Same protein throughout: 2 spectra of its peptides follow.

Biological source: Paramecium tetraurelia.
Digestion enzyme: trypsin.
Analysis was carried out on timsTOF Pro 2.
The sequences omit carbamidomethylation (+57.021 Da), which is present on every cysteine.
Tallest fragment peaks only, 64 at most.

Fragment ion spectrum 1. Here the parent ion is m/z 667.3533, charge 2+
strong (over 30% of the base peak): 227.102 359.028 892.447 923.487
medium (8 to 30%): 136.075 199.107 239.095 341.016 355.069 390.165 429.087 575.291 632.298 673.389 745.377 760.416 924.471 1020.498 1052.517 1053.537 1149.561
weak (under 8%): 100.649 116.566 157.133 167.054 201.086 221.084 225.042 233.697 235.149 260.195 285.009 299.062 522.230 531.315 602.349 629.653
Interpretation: LAPEYSAAAAELK
Assignment confidence: high
Fragment annotation: 260.20 y2 | 531.32 y5 | 602.35 y6 | 673.39 y7 | 760.42 y8 | 923.49 y9 | 1052.52 y10 | 1149.56 y11 | 575.29 y11²⁺ | 157.13 a2 | 390.17 internal PEY | 136.08 Y immonium

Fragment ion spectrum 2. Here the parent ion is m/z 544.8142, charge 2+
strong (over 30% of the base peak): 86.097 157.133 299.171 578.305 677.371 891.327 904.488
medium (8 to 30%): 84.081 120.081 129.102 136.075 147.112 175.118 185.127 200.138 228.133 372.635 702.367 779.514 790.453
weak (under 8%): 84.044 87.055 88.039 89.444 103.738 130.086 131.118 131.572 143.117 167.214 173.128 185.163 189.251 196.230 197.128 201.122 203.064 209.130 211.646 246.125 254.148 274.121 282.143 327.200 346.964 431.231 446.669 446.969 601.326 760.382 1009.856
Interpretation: AINIVFQQR
Assignment confidence: high
Fragment annotation: 175.12 y1 | 431.23 y3 | 578.31 y4 | 677.37 y5 | 790.45 y6 | 904.49 y7 | 185.13 b2 | 299.17 b3 | 282.14 b3-NH3 | 157.13 a2 | 200.14 internal IN-CO | 228.13 internal IN | 327.20 internal NIV | 84.04 Q-NH3 immonium | 86.10 L/I immonium | 87.06 N immonium | 120.08 F immonium

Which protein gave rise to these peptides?
Protein disulfide-isomerase (GSPATT00038399001, A0CHN0).

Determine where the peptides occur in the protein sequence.
LAPEYSAAAAELK (57-69), AINIVFQQR (242-250).

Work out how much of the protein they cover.
Of the 483 residues in the protein, the peptides cover 22, or 5%.